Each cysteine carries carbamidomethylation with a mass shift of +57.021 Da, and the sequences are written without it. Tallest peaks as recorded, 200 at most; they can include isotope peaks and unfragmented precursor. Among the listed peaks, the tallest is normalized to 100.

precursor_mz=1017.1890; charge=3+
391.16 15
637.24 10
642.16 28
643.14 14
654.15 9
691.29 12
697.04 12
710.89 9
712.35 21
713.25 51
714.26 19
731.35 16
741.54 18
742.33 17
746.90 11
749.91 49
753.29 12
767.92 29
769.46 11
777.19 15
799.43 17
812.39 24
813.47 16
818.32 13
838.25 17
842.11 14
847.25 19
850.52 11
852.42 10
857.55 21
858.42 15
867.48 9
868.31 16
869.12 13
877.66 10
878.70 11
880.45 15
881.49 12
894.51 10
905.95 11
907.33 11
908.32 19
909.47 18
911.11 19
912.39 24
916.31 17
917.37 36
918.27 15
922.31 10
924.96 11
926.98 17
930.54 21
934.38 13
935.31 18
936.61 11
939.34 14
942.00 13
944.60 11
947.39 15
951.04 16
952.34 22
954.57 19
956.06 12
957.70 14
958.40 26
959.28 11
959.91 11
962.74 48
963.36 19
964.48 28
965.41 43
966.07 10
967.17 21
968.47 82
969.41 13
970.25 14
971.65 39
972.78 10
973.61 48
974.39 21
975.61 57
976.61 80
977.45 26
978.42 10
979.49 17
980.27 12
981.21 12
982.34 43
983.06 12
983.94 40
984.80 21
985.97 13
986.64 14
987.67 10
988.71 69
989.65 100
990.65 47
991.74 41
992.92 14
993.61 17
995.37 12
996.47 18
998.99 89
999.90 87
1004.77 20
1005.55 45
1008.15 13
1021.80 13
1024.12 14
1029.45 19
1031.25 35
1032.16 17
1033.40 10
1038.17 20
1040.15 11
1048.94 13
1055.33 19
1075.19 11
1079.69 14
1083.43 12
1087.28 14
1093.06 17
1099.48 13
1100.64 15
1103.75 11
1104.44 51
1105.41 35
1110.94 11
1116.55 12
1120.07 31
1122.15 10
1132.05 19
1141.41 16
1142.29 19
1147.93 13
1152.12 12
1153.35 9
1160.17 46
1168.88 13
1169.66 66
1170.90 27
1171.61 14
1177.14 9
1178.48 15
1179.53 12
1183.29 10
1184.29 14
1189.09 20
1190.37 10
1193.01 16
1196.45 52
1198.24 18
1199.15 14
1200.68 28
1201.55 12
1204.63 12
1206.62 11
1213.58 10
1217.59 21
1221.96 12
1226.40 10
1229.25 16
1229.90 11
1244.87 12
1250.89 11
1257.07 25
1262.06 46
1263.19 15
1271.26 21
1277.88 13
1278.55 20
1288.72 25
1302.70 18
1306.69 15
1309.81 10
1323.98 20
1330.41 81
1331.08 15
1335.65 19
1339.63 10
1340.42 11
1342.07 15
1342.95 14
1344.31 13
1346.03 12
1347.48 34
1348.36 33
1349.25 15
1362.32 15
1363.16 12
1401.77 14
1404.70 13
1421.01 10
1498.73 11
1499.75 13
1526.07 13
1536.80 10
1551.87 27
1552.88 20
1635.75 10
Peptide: LEIPDLEADKINSLPLAIEYVANHPM[Oxidation]AG (90%)
Molecular formula: C136H217N33O44S
Precursor mass error: -0.9 ppm
Intensity explained: 19%
Stretches of unproven order: L1-I3, P4-D9, K10-L14, P25-G28
Fragment matches: [(1330.41, "b24++"), (975.61, "y9"), (713.25, "y7"), (1104.44, "y10"), (749.91, "y14++"), (973.61, "b18++"), (1262.06, "b23++"), (917.37, "b17++"), (1105.41, "y10 isotope"), (1347.48, "y25++"), (1120.07, "b20++"), (642.16, "y6"), (1551.87, "b14"), (1288.72, "y12"), (812.39, "y8"), (1217.59, "y11"), (1552.88, "b14 isotope"), (1038.17, "b19++"), (714.26, "y7 isotope"), (996.47, "b9"), (391.16, "y4"), (643.14, "y6 isotope"), (1401.77, "y13"), (1499.75, "y14 isotope"), (1204.63, "b22++"), (1498.73, "y14")]

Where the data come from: Proteins were cut into peptides with trypsin. Precursor fragmentation: CID. Fragment tolerance: 0.5 m/z.